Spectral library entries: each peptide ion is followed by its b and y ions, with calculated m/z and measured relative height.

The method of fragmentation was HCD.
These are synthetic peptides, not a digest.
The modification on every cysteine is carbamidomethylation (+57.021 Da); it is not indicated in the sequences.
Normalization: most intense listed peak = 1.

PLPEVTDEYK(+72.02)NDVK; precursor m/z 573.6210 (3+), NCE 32
147.113 = 1.00 = y_1
211.144 = 0.50 = b_2
246.181 = 0.90 = y_2
308.197 = 0.01 = b_3
338.187 = 0.09 = y_5^2
361.208 = 0.18 = y_3
419.719 = 0.32 = y_6^2
437.239 = 0.44 = b_4
475.251 = 0.50 = y_4
484.240 = 0.01 = y_7^2
536.308 = 0.43 = b_5
637.356 = 0.03 = b_6
675.367 = 0.98 = y_5
737.341 = 0.02 = b_12^2
752.383 = 0.12 = b_7
811.401 = 0.03 = y_13^2
838.430 = 0.43 = y_6
881.425 = 0.11 = b_8
967.473 = 0.13 = y_7
1082.500 = 0.11 = y_8
1183.548 = 0.08 = y_9
1411.659 = 0.04 = y_11

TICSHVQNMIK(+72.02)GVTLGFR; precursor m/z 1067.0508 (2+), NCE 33
175.119 = 0.25 = y_1
215.139 = 0.11 = b_2
379.209 = 0.20 = y_3
492.293 = 0.08 = y_4
593.341 = 0.27 = y_5
597.339 = 0.04 = y_10^2
692.409 = 0.07 = y_6
749.430 = 0.40 = y_7
836.454 = 0.11 = y_14^2
879.970 = 0.05 = y_15^2
949.547 = 0.40 = y_8
979.995 = 0.04 = b_17^2
1062.631 = 0.24 = y_9
1193.671 = 0.25 = y_10
1307.714 = 0.50 = y_11
1435.773 = 1.00 = y_12
1441.693 = 0.06 = b_12
1534.841 = 0.50 = y_13
1671.900 = 0.09 = y_14
1758.932 = 0.05 = y_15

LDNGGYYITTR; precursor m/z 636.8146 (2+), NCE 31
175.119 = 0.53 = y_1
229.118 = 0.84 = b_2
276.167 = 0.17 = y_2
343.161 = 0.29 = b_3
377.214 = 0.59 = y_3
400.183 = 0.12 = b_4
490.298 = 0.45 = y_4
522.759 = 0.02 = y_9^2
580.273 = 0.07 = y_10^2
620.267 = 0.05 = b_6
653.362 = 1.00 = y_5
816.425 = 0.64 = y_6
873.446 = 0.57 = y_7
930.468 = 0.79 = y_8
1044.511 = 0.62 = y_9
1098.510 = 0.01 = b_10
1159.538 = 0.41 = y_10